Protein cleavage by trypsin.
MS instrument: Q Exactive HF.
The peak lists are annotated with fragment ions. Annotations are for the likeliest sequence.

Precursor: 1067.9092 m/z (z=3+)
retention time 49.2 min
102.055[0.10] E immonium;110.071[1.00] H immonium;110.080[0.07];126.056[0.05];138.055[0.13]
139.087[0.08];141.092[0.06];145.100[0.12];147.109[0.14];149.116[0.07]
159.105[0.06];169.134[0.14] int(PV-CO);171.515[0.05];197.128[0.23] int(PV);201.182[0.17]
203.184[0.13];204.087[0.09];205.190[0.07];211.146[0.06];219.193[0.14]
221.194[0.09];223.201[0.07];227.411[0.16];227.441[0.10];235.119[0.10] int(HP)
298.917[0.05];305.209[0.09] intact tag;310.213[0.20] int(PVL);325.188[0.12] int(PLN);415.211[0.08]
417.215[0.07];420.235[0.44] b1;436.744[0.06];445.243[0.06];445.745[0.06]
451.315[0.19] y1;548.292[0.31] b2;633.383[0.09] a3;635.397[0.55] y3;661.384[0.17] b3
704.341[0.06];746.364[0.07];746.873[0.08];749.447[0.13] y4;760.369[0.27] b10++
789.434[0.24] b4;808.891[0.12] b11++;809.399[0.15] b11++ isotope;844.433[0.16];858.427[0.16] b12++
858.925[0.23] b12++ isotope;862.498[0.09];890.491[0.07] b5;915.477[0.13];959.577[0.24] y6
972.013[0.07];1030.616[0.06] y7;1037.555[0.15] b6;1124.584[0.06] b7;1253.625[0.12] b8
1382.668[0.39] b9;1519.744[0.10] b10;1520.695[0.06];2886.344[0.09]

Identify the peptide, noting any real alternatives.
[iTRAQ8plex]-DQLQTFSEEHPVLLTEAPLNPSK[iTRAQ8plex] (very strong)

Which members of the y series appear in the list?
y1, y3, y4, y6 and y7.

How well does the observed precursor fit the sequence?
The theoretical m/z is 1067.9132, which gives an error of -3.8 ppm.